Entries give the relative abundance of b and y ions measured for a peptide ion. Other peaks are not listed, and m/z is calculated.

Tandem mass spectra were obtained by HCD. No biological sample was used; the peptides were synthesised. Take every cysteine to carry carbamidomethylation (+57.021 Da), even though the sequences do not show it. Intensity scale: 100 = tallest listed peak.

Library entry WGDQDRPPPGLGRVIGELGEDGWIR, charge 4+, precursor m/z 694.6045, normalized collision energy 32
175.119 <11> "y1"
244.108 <3> "b2"
266.156 <3> "y4++"
288.203 <4> "y2"
359.135 <3> "b3"
428.191 <3> "b7++"
474.282 <3> "y3"
531.304 <27> "y4"
608.664 <3> "y17+++"
641.015 <4> "y18+++"
646.331 <16> "y5"
673.365 <10> "y19+++"
725.399 <12> "y20+++"
758.322 <3> "b6"
763.741 <8> "y21+++"
778.913 <5> "y14++"
806.428 <22> "y22+++"
822.934 <3> "b15++"
832.395 <18> "y7"
835.455 <4> "y15++"
844.770 <27> "y23+++"
851.445 <3> "b16++"
863.777 <100> "y24+++"
912.492 <32> "y17++"
915.966 <7> "b17++"
945.479 <5> "y8"
961.018 <8> "y18++"
972.508 <4> "b18++"
1001.019 <4> "b19++"
1009.545 <15> "y19++"
1131.543 <3> "y10"
1244.627 <1> "y11"

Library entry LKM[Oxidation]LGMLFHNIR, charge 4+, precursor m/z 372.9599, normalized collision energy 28
175.119 <18> "y1"
195.114 <9> "b3++"
242.186 <22> "b2"
270.156 <87> "y4++"
280.167 <2> "b5++"
288.203 <14> "y2"
343.690 <70> "y5++"
389.222 <13> "b3"
400.232 <57> "y6++"
402.246 <67> "y3"
438.907 <2> "b11+++"
459.249 <62> "y11+++"
465.753 <33> "y7++"
494.263 <47> "y8++"
502.306 <2> "b4"
539.305 <100> "y4"
550.805 <18> "y9++"
559.327 <7> "b5"
624.323 <9> "y10++"
686.373 <79> "y5"
688.370 <5> "y11++"
690.368 <11> "b6"
799.457 <24> "y6"
803.452 <2> "b7"
930.498 <2> "y7"
987.519 <6> "y8"

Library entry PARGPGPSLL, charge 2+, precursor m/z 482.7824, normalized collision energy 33
132.102 <34> "y1"
169.097 <6> "b2"
245.186 <21> "y2"
268.651 <11> "b6++"
317.177 <25> "b7++"
325.198 <10> "b3"
360.693 <79> "b8++"
382.220 <8> "b4"
417.235 <15> "b9++"
429.271 <4> "y4"
479.272 <4> "b5"
486.292 <5> "y5"
536.294 <62> "b6"
583.345 <3> "y6"
640.366 <3> "y7"
720.379 <100> "b8"
796.468 <11> "y8"
833.463 <40> "b9"
867.505 <25> "y9"

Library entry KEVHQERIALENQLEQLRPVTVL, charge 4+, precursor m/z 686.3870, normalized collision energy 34
132.102 <100> "y1"
231.170 <32> "y2"
258.145 <4> "b2"
357.213 <12> "b3"
445.246 <5> "b11+++"
483.260 <26> "b12+++"
494.272 <14> "b4"
510.783 <4> "b8++"
525.946 <15> "b13+++"
528.339 <4> "y5"
546.301 <26> "b9++"
602.844 <22> "b10++"
622.331 <9> "b5"
649.341 <3> "b16+++"
667.365 <50> "b11++"
684.440 <13> "y6"
687.036 <14> "b17+++"
724.386 <54> "b12++"
739.070 <38> "b18+++"
771.421 <14> "b19+++"
788.416 <96> "b13++"
797.524 <11> "y7"
804.443 <39> "b20+++"
829.134 <13> "y21+++"
838.126 <74> "b21+++"
844.958 <27> "b14++"
871.149 <10> "b22+++"
907.474 <7> "b7"
909.479 <16> "b15++"
925.583 <20> "y8"
973.508 <9> "b16++"
1054.625 <15> "y9"

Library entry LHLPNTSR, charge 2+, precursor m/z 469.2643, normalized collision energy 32
175.119 <4> "y1"
251.150 <87> "b2"
364.234 <31> "b3"
412.722 <15> "y7++"
477.242 <2> "y4"
574.294 <100> "y5"
687.378 <56> "y6"
824.437 <2> "y7"

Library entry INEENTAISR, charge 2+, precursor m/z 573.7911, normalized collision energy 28
175.119 <4> "y1"
228.134 <47> "b2"
262.151 <27> "y2"
357.177 <15> "b3"
375.235 <17> "y3"
446.272 <23> "y4"
460.228 <2> "y8++"
486.219 <5> "b4"
517.249 <17> "y9++"
547.320 <22> "y5"
600.262 <1> "b5"
661.363 <52> "y6"
701.310 <1> "b6"
790.405 <49> "y7"
885.431 <1> "b8"
919.448 <100> "y8"
1033.491 <47> "y9"

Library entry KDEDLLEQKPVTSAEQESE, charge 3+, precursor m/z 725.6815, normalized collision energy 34
148.060 <79> "y1"
235.092 <100> "y2"
244.129 <9> "b2"
364.135 <4> "y3"
373.172 <6> "b3"
488.199 <16> "b4"
492.194 <2> "y4"
598.812 <2> "b10++"
601.283 <24> "b5"
648.346 <5> "b11++"
698.870 <4> "b12++"
714.367 <33> "b6"
742.386 <6> "b13++"
777.904 <13> "b14++"
842.425 <18> "b15++"
843.409 <21> "b7"
844.423 <7> "y15++"
906.455 <9> "b16++"
970.976 <2> "b17++"
971.468 <22> "b8"
1099.563 <8> "b9"
1295.684 <2> "b11"

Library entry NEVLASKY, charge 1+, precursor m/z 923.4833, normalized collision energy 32
244.093 <78> "b2"
310.176 <15> "y2"
343.161 <100> "b3"
397.208 <16> "y3"
456.245 <22> "b4"
468.245 <15> "y4"
527.282 <10> "b5"
581.329 <13> "y5"
614.314 <3> "b6"
680.398 <4> "y6"

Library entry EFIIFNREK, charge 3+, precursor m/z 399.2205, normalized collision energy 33
147.113 <5> "y1"
273.653 <4> "y4++"
277.118 <2> "b2"
347.188 <45> "y5++"
403.730 <30> "y6++"
432.257 <5> "y3"
460.272 <5> "y7++"
546.299 <46> "y4"
693.368 <100> "y5"
806.452 <18> "y6"

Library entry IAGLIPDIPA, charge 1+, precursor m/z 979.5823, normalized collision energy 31
185.128 <5> "b2"
187.108 <50> "y2"
242.150 <48> "b3"
300.192 <9> "y3"
355.234 <100> "b4"
468.318 <19> "b5"
512.271 <34> "y5"
680.398 <38> "b7"
793.482 <7> "b8"

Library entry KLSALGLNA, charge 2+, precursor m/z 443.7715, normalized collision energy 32
204.098 <33> "y2"
242.186 <6> "b2"
285.684 <2> "b6++"
317.182 <2> "y3"
329.218 <4> "b3"
400.255 <12> "b4"
513.340 <21> "b5"
570.361 <100> "b6"
683.445 <45> "b7"
797.488 <7> "b8"

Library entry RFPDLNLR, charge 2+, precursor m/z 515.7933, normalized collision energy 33
175.119 <55> "y1"
288.203 <6> "y2"
304.177 <13> "b2"
364.208 <9> "y6++"
372.195 <2> "b6++"
401.230 <4> "b3"
402.246 <3> "y3"
437.743 <3> "y7++"
515.330 <100> "y4"
629.341 <16> "b5"
630.357 <11> "y5"
727.410 <56> "y6"
743.383 <36> "b6"
856.468 <12> "b7"
874.478 <36> "y7"

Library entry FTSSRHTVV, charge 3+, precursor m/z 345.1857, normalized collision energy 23
118.086 <44> "y1"
217.155 <13> "y2"
249.123 <14> "b2"
349.701 <3> "y6++"
358.677 <27> "b6++"
393.217 <38> "y7++"
409.201 <65> "b7++"
443.741 <100> "y8++"
458.735 <9> "b8++"
579.289 <4> "b5"
698.394 <7> "y6"
716.347 <13> "b6"
785.426 <3> "y7"
817.395 <6> "b7"